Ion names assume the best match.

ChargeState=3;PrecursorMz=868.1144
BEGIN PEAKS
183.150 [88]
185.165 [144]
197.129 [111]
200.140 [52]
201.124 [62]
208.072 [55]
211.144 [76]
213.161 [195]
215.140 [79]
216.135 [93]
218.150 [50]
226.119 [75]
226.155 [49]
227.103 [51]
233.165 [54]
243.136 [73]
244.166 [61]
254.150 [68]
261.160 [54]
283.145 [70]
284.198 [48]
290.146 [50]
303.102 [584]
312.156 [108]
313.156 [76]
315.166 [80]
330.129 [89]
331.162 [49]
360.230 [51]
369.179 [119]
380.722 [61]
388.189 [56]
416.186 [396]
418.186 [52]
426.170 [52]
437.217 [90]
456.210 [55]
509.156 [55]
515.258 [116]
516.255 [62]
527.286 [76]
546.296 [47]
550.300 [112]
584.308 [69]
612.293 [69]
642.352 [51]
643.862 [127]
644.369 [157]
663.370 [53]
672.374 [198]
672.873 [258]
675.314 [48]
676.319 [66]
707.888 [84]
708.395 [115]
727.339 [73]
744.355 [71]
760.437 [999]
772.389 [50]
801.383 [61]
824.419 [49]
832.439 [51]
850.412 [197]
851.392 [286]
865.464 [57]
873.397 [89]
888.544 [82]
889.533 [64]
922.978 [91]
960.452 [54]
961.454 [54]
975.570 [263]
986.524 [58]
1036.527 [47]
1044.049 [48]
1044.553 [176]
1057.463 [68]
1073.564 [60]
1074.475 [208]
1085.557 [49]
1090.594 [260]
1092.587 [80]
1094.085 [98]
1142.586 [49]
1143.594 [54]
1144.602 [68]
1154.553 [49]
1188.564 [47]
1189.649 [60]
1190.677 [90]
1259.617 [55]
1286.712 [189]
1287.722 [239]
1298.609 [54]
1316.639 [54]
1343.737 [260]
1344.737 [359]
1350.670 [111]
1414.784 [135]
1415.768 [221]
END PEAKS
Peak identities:
| m/z | ion |
|---|---|
| 290.146 | y2+ |
| 437.217 | y3+ |
| 550.300 | y4+ |
| 760.437 | y6+ |
| 380.722 | y6++ |
| 888.544 | y7+ |
| 975.570 | y8+ |
| 1090.594 | y9+ |
| 1189.649 | y10+ |
| 1286.712 | y11+ |
| 643.862 | y11++ |
| 1343.737 | y12+ |
| 672.374 | y12++ |
| 1414.784 | y13+ |
| 707.888 | y13++ |
| 986.524 | y18++ |
| 1044.049 | y19++ |
| 516.255 | b4+ |
| 1188.564 | b10+ |
| 1259.617 | b11+ |
| 1316.639 | b12+ |
| 1073.564 | y9-NH3+ |
| 1057.463 | b9-H2O+ |
| 1298.609 | b12-H2O+ |
| 226.119 | int(AGP) |
| 254.150 | int(GPV) |
| 312.156 | int(PVD) |
| 315.166 | int(SNL) |
| 331.162 | int(KDS) |
| 369.179 | int(GPVD) |
| 527.286 | int(PVDSK) |
| 644.369 | y11++ isotope |
| 672.873 | y12++ isotope |
| 708.395 | y13++ isotope |
| 1287.722 | y11+ isotope |
| 1344.737 | y12+ isotope |
Sequences that fit:
- (+43.01)-MELVDKDSNLAGPVDSKPILFDR 65%
Observed mass: 2601.321 Da

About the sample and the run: Taxon: Bombyx mori. The sample: material: whole animal; time: pupa, day 3 post-pupation; stage: pupa. Proteins were subjected to digestion with trypsin. These are HCD spectra acquired on Orbitrap Exploris 480.